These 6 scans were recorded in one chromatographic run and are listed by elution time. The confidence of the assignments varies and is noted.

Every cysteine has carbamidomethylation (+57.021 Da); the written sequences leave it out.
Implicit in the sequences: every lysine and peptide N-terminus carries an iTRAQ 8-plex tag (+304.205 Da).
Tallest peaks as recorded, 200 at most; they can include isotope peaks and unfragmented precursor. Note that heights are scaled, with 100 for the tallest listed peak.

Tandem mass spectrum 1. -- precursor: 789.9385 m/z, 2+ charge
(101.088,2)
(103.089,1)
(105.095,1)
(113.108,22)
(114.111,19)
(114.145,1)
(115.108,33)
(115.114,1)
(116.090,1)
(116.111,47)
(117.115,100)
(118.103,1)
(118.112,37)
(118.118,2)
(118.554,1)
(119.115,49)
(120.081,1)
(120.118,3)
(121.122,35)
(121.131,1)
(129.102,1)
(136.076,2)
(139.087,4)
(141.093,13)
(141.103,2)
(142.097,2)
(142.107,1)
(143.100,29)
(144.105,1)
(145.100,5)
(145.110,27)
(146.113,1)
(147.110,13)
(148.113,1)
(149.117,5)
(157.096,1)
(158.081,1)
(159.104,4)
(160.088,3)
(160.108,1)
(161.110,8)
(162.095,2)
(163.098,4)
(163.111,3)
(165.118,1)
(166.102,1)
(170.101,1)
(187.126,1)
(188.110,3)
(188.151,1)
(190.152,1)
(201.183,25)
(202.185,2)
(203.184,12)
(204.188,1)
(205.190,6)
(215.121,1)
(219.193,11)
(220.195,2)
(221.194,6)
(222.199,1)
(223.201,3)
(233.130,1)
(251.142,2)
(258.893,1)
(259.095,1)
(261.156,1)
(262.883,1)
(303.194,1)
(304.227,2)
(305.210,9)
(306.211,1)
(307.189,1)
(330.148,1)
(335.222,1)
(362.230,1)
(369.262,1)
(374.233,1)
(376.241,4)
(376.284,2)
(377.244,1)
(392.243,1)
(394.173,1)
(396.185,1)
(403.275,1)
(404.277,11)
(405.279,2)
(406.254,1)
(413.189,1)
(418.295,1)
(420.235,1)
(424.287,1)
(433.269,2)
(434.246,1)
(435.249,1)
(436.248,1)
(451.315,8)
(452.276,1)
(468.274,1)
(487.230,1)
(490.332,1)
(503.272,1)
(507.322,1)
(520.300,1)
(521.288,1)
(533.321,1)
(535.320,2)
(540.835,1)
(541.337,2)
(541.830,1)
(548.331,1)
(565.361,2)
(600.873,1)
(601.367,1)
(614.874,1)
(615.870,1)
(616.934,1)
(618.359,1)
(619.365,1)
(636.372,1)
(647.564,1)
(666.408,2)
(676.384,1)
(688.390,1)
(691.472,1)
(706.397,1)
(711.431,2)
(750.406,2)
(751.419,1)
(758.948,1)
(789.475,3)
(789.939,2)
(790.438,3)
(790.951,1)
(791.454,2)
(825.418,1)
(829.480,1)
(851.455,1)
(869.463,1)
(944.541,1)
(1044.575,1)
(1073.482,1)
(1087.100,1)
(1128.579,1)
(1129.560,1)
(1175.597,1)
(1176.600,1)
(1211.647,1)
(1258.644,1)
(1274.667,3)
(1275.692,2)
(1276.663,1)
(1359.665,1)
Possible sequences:
#1 VMTNYTNK - 0.90
Assigned peaks: [(117.115, "reporter ion"), (119.115, "reporter ion"), (116.111, "reporter ion"), (118.112, "reporter ion"), (121.122, "reporter ion"), (115.108, "reporter ion"), (113.108, "reporter ion"), (114.111, "reporter ion"), (404.277, "b1"), (305.210, "cleaved tag"), (451.315, "y1"), (790.438, "parent++ isotope"), (120.118, "reporter ion"), (750.406, "b4"), (405.279, "b1 isotope"), (118.118, "reporter ion"), (789.939, "parent++"), (535.320, "b2"), (136.076, "Y immonium"), (376.284, "a1"), (666.408, "y3"), (565.361, "y2"), (115.114, "reporter ion"), (507.322, "a2"), (636.372, "b3"), (118.103, "reporter ion"), (1175.597, "y7"), (829.480, "y4"), (1044.575, "y6"), (306.211, "cleaved tag isotope"), (618.359, "b3-H2O"), (548.331, "y2-NH3"), (1128.579, "b7")]

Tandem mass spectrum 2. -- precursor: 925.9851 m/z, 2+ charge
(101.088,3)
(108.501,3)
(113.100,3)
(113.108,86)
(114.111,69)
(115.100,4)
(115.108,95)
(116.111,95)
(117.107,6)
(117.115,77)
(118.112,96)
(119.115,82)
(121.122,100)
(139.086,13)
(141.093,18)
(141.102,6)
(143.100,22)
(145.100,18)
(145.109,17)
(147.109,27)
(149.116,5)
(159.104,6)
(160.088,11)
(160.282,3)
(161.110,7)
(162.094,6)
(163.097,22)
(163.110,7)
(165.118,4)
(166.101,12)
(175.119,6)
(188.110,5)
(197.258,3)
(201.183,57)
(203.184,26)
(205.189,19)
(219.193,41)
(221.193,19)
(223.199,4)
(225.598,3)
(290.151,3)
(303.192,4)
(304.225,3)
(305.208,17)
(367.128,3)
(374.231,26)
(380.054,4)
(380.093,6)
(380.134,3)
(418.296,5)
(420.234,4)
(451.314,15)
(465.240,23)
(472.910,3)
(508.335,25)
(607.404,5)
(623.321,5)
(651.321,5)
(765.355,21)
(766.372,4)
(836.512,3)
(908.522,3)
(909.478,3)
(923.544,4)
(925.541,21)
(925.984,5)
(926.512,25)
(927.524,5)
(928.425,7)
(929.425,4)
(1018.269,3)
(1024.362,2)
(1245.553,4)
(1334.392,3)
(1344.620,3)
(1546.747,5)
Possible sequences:
#1 CWNYSTQVGK - 0.95
Assigned peaks: [(121.122, "reporter ion"), (118.112, "reporter ion"), (115.108, "reporter ion"), (116.111, "reporter ion"), (113.108, "reporter ion"), (119.115, "reporter ion"), (117.115, "reporter ion"), (114.111, "reporter ion"), (508.335, "y2"), (465.240, "b1"), (765.355, "b3"), (451.314, "y1"), (928.425, "b4"), (117.107, "reporter ion"), (607.404, "y3"), (925.984, "parent++"), (623.321, "a2"), (651.321, "b2"), (929.425, "b4 isotope"), (923.544, "y6"), (836.512, "y5")]

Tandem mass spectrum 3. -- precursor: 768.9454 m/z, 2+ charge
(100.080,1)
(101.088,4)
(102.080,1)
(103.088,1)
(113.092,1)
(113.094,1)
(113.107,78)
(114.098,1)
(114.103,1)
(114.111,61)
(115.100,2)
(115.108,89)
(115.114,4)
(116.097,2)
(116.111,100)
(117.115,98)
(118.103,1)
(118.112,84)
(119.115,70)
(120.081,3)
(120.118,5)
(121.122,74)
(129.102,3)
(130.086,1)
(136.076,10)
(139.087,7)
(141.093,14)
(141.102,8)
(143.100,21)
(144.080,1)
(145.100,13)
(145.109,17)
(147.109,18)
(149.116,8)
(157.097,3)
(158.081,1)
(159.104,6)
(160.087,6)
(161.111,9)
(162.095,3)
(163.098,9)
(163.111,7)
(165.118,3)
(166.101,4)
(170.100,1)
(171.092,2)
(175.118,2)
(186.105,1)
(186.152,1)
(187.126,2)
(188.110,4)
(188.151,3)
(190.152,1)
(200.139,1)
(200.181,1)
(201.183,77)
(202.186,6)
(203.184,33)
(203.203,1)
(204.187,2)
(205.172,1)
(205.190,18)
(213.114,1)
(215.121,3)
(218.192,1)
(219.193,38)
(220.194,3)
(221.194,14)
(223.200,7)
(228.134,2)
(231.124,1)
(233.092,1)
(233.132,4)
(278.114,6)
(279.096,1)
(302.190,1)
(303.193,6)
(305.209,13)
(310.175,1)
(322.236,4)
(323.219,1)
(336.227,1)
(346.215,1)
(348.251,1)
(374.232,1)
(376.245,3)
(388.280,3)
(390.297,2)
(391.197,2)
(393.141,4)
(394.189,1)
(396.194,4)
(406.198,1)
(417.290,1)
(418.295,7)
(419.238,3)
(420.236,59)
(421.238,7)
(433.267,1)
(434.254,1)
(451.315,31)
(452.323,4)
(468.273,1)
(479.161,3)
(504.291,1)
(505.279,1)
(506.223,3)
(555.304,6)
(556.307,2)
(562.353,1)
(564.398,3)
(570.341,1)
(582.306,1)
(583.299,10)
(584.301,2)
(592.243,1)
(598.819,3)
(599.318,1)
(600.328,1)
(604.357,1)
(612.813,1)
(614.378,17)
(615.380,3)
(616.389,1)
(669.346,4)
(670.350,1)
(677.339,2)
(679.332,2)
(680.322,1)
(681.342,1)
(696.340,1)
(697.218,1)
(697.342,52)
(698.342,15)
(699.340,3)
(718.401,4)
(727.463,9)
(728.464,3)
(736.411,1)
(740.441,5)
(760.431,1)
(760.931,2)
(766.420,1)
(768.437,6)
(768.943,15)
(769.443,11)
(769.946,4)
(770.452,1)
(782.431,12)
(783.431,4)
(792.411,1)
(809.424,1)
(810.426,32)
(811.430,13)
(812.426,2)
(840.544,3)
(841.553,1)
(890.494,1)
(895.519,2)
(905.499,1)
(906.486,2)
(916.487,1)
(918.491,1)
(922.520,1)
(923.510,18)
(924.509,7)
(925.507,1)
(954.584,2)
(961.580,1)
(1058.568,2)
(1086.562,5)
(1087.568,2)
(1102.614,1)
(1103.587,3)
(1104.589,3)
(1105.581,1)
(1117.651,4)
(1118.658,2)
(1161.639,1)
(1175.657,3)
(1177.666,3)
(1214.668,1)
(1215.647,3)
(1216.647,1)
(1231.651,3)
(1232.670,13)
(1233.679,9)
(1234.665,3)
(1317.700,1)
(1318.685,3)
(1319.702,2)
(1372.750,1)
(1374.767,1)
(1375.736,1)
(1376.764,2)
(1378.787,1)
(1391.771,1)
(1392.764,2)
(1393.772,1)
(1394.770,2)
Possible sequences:
#1 DYNIIYK - 0.90
Assigned peaks: [(116.111, "reporter ion"), (117.115, "reporter ion"), (115.108, "reporter ion"), (118.112, "reporter ion"), (113.107, "reporter ion"), (121.122, "reporter ion"), (119.115, "reporter ion"), (114.111, "reporter ion"), (420.236, "b1"), (697.342, "b3"), (810.426, "b4"), (451.315, "y1"), (923.510, "b5"), (614.378, "y2"), (698.342, "b3 isotope"), (768.943, "parent++"), (305.209, "cleaved tag"), (811.430, "b4 isotope"), (782.431, "a4"), (769.443, "parent++ isotope"), (136.076, "Y immonium"), (583.299, "b2"), (727.463, "y3"), (421.238, "b1 isotope"), (924.509, "b5 isotope"), (555.304, "a2"), (1086.562, "b6"), (120.118, "reporter ion"), (769.946, "parent++ 2nd isotope"), (669.346, "a3"), (783.431, "a4 isotope"), (1117.651, "y6"), (115.114, "reporter ion"), (615.380, "y2 isotope"), (840.544, "y4"), (728.464, "y3 isotope"), (699.340, "b3 2nd isotope"), (584.301, "b2 isotope"), (391.197, "internal-YNI"), (1087.568, "b6 isotope"), (954.584, "y5"), (895.519, "a5"), (556.307, "a2 isotope"), (1118.658, "y6 isotope"), (906.486, "b5-NH3"), (812.426, "b4 2nd isotope"), (679.332, "b3-H2O"), (760.431, "parent-NH3++"), (770.452, "parent++ 3rd isotope"), (118.103, "reporter ion"), (792.411, "b4-H2O"), (925.507, "b5 2nd isotope"), (680.322, "b3-NH3"), (905.499, "b5-H2O"), (670.350, "a3 isotope"), (616.389, "y2 2nd isotope"), (841.553, "y4 isotope"), (114.103, "reporter ion")]

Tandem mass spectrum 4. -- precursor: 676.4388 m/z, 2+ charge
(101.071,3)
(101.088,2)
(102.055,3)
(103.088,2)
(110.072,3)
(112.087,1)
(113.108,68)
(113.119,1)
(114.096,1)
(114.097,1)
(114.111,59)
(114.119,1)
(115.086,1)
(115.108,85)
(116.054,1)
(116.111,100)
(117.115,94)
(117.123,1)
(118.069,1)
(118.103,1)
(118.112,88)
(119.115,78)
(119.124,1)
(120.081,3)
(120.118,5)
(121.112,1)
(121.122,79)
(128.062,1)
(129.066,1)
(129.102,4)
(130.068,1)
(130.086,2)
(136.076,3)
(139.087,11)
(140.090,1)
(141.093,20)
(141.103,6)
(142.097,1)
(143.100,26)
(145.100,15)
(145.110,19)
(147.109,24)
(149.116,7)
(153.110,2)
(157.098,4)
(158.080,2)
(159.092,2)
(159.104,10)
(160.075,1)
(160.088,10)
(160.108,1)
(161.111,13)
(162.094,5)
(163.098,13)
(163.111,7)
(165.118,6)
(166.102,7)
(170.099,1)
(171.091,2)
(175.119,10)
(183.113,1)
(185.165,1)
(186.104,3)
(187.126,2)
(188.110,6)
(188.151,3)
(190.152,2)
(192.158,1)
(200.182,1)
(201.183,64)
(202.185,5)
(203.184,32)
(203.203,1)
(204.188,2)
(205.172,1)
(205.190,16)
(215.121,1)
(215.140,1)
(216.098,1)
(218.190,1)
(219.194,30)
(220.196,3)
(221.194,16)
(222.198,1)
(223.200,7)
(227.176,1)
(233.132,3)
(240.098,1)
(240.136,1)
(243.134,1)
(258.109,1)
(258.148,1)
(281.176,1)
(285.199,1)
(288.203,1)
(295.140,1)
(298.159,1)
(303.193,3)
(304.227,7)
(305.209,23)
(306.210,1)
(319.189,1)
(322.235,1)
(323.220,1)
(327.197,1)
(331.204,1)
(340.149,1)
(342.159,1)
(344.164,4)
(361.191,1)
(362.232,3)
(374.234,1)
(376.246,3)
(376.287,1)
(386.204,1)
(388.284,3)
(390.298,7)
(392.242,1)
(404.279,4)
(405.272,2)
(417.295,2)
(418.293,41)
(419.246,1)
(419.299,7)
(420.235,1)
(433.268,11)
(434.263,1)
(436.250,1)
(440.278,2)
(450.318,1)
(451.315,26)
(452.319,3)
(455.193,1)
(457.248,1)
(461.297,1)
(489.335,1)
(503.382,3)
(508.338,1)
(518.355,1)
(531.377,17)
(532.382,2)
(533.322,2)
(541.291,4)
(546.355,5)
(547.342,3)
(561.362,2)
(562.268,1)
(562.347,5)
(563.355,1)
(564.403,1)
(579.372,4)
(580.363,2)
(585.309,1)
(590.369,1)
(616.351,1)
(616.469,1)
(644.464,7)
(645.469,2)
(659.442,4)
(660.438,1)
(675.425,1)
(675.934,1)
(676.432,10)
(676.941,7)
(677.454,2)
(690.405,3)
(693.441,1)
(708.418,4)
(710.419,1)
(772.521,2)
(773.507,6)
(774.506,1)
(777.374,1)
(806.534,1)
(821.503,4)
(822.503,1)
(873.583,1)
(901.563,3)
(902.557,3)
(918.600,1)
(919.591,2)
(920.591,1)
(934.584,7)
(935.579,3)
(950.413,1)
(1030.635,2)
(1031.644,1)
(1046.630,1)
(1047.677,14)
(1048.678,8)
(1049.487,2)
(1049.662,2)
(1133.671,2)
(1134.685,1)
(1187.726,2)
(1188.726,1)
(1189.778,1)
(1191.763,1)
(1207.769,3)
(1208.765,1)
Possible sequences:
#1 LIAGLEK - 0.15
#2 ILAGIEK - 0.15
The sequence fits with Ile and with Leu.
Assigned peaks (first sequence): [(116.111, "reporter ion"), (117.115, "reporter ion"), (118.112, "reporter ion"), (115.108, "reporter ion"), (121.122, "reporter ion"), (119.115, "reporter ion"), (113.108, "reporter ion"), (114.111, "reporter ion"), (418.293, "b1"), (451.315, "y1"), (305.209, "cleaved tag"), (531.377, "b2"), (390.298, "a1"), (934.584, "y6"), (419.299, "b1 isotope"), (562.347, "y2-H2O"), (120.118, "reporter ion"), (659.442, "b4"), (821.503, "y5"), (901.563, "b6"), (452.319, "y1 isotope"), (935.579, "y6 isotope"), (102.055, "E immonium"), (503.382, "a2"), (532.382, "b2 isotope"), (580.363, "y2"), (772.521, "b5"), (306.210, "cleaved tag isotope"), (118.103, "reporter ion"), (693.441, "y3"), (114.119, "reporter ion"), (822.503, "y5 isotope"), (121.112, "reporter ion"), (563.355, "y2-H2O isotope"), (113.119, "reporter ion")]

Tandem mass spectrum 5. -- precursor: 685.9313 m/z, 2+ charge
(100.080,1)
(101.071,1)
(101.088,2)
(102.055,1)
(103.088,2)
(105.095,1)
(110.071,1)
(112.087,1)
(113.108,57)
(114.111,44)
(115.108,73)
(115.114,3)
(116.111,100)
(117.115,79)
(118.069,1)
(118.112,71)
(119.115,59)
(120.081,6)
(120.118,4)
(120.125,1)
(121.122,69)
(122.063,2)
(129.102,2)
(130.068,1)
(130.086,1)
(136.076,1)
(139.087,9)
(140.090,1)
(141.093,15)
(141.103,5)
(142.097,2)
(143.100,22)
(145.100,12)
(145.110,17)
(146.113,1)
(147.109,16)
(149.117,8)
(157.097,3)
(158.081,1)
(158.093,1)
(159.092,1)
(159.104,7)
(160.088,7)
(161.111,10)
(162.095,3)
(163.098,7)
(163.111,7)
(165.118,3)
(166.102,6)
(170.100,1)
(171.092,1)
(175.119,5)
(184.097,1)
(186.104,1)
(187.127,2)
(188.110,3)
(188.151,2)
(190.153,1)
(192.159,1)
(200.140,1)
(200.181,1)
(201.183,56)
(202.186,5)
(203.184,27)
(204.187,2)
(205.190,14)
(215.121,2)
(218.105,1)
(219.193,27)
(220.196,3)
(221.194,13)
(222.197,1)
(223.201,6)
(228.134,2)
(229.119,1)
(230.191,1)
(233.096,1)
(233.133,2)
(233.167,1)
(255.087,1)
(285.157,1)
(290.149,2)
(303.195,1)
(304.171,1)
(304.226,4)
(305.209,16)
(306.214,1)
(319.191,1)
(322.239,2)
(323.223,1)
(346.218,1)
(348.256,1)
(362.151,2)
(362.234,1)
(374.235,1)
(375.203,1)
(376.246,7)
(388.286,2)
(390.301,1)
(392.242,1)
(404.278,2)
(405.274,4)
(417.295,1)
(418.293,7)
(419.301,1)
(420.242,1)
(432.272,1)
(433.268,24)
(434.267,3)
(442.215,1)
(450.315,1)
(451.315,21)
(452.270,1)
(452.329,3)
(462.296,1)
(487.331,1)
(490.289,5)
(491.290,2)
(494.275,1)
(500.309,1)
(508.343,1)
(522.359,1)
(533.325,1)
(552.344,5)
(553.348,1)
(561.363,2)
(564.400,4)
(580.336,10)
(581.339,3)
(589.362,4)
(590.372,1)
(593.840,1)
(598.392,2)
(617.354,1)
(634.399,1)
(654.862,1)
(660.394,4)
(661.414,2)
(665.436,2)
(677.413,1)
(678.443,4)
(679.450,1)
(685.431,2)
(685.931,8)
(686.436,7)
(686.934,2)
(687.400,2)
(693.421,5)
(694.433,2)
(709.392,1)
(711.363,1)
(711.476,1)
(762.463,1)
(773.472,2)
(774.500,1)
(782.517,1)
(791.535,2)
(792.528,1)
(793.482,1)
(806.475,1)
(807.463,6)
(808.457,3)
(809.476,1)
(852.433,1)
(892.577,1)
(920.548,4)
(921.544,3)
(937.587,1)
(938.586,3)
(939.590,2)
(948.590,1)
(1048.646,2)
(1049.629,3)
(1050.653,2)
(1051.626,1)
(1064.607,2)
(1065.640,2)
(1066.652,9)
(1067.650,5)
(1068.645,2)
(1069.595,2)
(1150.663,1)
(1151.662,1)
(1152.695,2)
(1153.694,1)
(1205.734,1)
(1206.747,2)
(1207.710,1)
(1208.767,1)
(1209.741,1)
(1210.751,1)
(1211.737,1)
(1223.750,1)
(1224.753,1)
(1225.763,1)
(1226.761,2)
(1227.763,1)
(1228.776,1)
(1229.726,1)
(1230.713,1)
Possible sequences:
#1 ANVALFK - 0.55
Assigned peaks: [(116.111, "reporter ion"), (117.115, "reporter ion"), (115.108, "reporter ion"), (118.112, "reporter ion"), (121.122, "reporter ion"), (119.115, "reporter ion"), (113.108, "reporter ion"), (114.111, "reporter ion"), (451.315, "y1"), (305.209, "cleaved tag"), (685.931, "parent++"), (376.246, "b1"), (686.436, "parent++ isotope"), (490.289, "b2"), (660.394, "b4"), (920.548, "b6"), (120.118, "reporter ion"), (589.362, "b3"), (921.544, "b6 isotope"), (115.114, "reporter ion"), (773.472, "b5"), (561.363, "a3"), (686.934, "parent++ 2nd isotope"), (598.392, "y2"), (694.433, "y3-NH3"), (491.290, "b2 isotope"), (782.517, "y4"), (306.214, "cleaved tag isotope"), (348.256, "a1"), (677.413, "parent-NH3++"), (711.476, "y3"), (462.296, "a2")]

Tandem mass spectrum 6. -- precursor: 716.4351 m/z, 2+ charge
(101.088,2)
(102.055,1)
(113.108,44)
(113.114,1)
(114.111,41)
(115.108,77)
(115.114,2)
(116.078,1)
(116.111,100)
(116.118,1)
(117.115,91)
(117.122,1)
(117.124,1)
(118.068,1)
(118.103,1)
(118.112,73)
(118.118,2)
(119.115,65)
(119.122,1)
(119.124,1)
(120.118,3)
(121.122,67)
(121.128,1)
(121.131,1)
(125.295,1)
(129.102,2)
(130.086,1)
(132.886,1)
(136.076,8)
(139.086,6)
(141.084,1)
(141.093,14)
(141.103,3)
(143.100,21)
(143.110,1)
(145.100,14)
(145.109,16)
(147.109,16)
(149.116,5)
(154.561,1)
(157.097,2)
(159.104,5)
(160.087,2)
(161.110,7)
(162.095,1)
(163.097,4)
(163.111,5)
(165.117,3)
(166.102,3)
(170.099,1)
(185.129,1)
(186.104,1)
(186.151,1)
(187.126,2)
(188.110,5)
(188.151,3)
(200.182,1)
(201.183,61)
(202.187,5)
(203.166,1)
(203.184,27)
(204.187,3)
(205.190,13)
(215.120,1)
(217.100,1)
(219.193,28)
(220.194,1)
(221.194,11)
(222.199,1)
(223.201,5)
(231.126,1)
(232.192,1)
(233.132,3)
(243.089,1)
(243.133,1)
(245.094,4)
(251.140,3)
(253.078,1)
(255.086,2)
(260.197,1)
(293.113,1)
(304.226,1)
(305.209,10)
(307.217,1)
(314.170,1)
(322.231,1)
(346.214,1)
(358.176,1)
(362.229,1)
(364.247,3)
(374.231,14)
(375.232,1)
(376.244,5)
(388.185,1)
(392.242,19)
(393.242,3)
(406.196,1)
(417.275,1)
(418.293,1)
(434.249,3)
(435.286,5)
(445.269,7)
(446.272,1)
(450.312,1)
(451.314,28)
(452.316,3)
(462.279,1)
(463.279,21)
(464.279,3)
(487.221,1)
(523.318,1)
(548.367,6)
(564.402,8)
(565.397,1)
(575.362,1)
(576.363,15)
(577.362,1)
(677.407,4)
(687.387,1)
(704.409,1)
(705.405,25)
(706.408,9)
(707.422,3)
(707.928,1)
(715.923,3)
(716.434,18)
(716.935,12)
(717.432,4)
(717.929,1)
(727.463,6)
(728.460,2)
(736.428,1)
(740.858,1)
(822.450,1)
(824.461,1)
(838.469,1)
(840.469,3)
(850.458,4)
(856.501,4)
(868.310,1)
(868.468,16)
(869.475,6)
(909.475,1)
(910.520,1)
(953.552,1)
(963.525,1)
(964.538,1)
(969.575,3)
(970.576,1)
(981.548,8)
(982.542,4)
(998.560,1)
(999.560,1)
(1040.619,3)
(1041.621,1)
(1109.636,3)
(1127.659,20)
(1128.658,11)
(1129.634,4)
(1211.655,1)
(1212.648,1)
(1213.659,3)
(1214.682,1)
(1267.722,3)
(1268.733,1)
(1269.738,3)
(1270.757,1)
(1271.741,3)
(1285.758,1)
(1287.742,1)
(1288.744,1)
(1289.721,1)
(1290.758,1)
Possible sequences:
#1 SALEYLK - 0.90
Assigned peaks: [(116.111, "reporter ion"), (117.115, "reporter ion"), (115.108, "reporter ion"), (118.112, "reporter ion"), (121.122, "reporter ion"), (119.115, "reporter ion"), (113.108, "reporter ion"), (114.111, "reporter ion"), (451.314, "y1"), (705.405, "b4"), (463.279, "b2"), (392.242, "b1"), (716.434, "parent++"), (868.468, "b5"), (576.363, "b3"), (716.935, "parent++ isotope"), (305.209, "cleaved tag"), (706.408, "b4 isotope"), (564.402, "y2"), (136.076, "Y immonium"), (981.548, "b6"), (445.269, "b2-H2O"), (727.463, "y3"), (548.367, "a3"), (869.475, "b5 isotope"), (435.286, "a2"), (717.432, "parent++ 2nd isotope"), (856.501, "y4"), (677.407, "a4"), (850.458, "b5-H2O"), (452.316, "y1 isotope"), (969.575, "y5"), (464.279, "b2 isotope"), (364.247, "a1"), (1040.619, "y6"), (707.422, "parent-H2O++"), (393.242, "b1 isotope"), (840.469, "a5"), (120.118, "reporter ion"), (118.118, "reporter ion"), (115.114, "reporter ion"), (728.460, "y3 isotope"), (116.118, "reporter ion"), (577.362, "b3 isotope"), (406.196, "internal-LEY"), (707.928, "parent-H2O++ isotope"), (118.103, "reporter ion"), (117.122, "reporter ion"), (1041.621, "y6 isotope"), (314.170, "internal-ALE"), (388.185, "internal-LEY-H2O"), (102.055, "E immonium"), (953.552, "a6"), (717.929, "parent++ 3rd isotope"), (119.122, "reporter ion"), (687.387, "b4-H2O"), (446.272, "b2-H2O isotope"), (970.576, "y5 isotope"), (113.114, "reporter ion")]

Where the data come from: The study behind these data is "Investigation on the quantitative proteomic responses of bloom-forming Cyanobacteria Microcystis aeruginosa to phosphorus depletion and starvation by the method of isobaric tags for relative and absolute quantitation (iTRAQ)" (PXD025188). organism=Microcystis aeruginosa. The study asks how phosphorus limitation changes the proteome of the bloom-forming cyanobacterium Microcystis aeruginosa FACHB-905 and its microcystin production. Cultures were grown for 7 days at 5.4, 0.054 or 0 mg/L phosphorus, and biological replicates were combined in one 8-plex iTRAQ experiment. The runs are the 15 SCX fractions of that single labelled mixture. Sample conditions: strain: FACHB-905; material: cells; medium: BG-11 with varied phosphorus; time: 7 days; mixed conditions: phosphorus 5.4 mg/L (2 replicates), 0.054 mg/L (3 replicates), 0 mg/L (3 replicates); fraction: SCX fraction 8. Enzyme: trypsin. How were the spectra acquired? On Q Exactive HF, using HCD.